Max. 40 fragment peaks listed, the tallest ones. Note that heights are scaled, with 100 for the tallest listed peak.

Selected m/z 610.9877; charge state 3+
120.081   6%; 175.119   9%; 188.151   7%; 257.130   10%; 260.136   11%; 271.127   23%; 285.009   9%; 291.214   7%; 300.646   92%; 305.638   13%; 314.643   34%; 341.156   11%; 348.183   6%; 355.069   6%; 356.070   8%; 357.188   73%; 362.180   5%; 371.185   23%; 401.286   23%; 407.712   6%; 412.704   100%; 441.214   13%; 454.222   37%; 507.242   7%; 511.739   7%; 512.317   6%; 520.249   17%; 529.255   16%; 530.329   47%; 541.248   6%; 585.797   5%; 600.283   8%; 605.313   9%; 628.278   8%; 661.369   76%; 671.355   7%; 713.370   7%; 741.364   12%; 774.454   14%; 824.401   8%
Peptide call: (itraq4)-DSH(cam)SLTTNIMEILR
Confidence: more likely than not
What each peak is:
  175.12 y1
  401.29 y3
  530.33 y4
  661.37 y5
  774.45 y6
  260.14 b1
  541.25 b3
  271.13 b3²⁺
  628.28 b4
  314.64 b4²⁺
  741.36 b5
  371.19 b5²⁺
  529.26 b8²⁺
  585.80 b9²⁺
  512.32 y4-H2O
  305.64 b4-H2O²⁺
  362.18 b5-H2O²⁺
  824.40 b6-H2O
  412.70 b6-H2O²⁺
  520.25 b8-H2O²⁺
  600.28 a4
  713.37 a5
  605.31 prec-NH3³⁺

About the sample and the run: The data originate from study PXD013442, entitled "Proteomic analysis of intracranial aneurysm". Sample organism: Homo sapiens. Experimental condition: material: brain vessel tissue; groups in itraq mix: control and three intracranial aneurysm subgroups (pooled). The peptides result from digestion with trypsin. Instrument: LTQ Orbitrap; fragmentation: HCD.